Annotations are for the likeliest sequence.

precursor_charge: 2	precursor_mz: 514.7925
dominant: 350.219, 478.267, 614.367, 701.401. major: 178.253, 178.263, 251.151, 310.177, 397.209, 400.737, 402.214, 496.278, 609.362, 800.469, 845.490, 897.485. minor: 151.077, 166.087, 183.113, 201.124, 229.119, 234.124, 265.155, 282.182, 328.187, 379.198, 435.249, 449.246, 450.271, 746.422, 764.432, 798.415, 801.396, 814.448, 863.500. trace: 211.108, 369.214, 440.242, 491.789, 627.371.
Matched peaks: 166.09 = y1; 201.12 = a2; 211.11 = b2-H2O; 229.12 = b2; 251.15 = internal LH; 265.16 = y2; 310.18 = b3-H2O; 328.19 = b3; 350.22 = internal VLH; 397.21 = b4-H2O; 400.74 = y7(2+); 402.21 = y3; 450.27 = y8(2+); 496.28 = b5-H2O; 609.36 = b6-H2O; 614.37 = y5; 627.37 = b6; 701.40 = y6; 746.42 = b7-H2O; 764.43 = b7; 800.47 = y7; 845.49 = b8-H2O; 863.50 = b8
Putative peptide: EVVSVLHVF (secure, 99%)
Modified residues: none | Formula: C49H77N11O13 | Mass error: +0.2 ppm | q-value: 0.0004 | Protein match: UPF0415 protein C7orf25 (C7orf25, Q9BPX7) | Order not shown by the fragments: V5-L6

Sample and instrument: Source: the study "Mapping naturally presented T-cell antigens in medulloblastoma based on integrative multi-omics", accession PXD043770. Material from Homo sapiens was analysed. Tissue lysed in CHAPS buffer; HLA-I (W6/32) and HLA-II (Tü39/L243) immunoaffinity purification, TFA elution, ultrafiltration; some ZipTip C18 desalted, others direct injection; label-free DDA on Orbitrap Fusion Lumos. Conditions of this sample: material: brain tumor tissue; clinical group: medulloblastoma; extract: HLA class I immunoprecipitation (W6/32). Proteolytic digestion was not part of the sample preparation. The fragmentation method was CID, and the measurements were made on Orbitrap Fusion Lumos.